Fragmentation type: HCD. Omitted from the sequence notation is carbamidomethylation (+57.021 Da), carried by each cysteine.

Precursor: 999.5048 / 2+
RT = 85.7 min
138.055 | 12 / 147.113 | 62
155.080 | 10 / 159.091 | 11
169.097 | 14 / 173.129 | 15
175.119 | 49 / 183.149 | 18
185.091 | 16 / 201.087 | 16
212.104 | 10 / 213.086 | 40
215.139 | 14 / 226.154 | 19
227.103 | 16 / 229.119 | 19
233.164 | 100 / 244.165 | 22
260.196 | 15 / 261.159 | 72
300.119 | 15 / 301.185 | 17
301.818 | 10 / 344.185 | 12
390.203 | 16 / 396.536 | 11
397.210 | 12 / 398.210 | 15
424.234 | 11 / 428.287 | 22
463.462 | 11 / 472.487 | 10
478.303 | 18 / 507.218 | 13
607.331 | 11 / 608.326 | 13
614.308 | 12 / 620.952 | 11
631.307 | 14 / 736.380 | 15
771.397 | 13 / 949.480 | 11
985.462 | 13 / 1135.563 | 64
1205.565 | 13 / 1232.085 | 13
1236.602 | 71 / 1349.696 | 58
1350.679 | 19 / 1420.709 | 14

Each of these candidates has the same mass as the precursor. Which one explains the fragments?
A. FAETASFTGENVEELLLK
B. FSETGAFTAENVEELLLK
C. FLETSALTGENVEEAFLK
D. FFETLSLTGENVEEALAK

C, peptide FLETSALTGENVEEAFLK. Ion types: b and y; matched: 2 for A, 2 for B, 11 for C and 1 for D.

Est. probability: 0.99
Peak identities:
233.164,a(2)
261.159,b(2)
1236.602,y(11)
1135.563,y(10)
147.113,y(1)
1349.696,y(12)
229.119,internal-VE
478.303,y(4)
201.087,internal-EA
390.203,b(3)
736.380,y(6)
260.196,y(2)
631.307,b(6)-H2O
215.139,internal-LT
1420.709,y(13)
949.480,y(8)